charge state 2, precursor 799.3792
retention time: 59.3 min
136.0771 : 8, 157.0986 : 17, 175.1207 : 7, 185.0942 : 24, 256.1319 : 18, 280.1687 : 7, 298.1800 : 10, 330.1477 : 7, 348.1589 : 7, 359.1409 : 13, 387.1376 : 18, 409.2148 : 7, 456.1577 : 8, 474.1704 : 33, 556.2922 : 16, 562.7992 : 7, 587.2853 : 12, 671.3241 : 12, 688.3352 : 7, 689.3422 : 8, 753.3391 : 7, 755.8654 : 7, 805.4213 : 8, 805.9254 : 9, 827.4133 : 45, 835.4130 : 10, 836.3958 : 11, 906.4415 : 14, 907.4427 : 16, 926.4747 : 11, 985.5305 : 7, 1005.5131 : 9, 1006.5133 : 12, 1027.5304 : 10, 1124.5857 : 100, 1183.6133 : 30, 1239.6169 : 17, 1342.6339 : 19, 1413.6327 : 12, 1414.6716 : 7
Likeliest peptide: [+43.0058]-Q[+0.9840]VSDPTVGVDFFSR
Conf.: high
PTMs: carbamylation on the N-terminus and deamidation on Q1
Formula: C70H104N18O25
Precursor mass error: +1.2 ppm
Intensity explained: 41%
Organism: Homo sapiens
Stretches of unproven order: Q1-S3, G8-V9, F11-S13
Assignments: 175.1207 y1, 280.1687 internal PTV-H2O, 298.1800 internal PTV, 556.2922 y4, 562.7992 y10 2+, 671.3241 y5, 753.3391 b7-H2O, 827.4133 y7, 926.4747 y8, 1027.5304 y9, 1124.5857 y10, 1239.6169 y11

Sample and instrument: This one is from Homo sapiens. The experiment used HCD for fragmentation.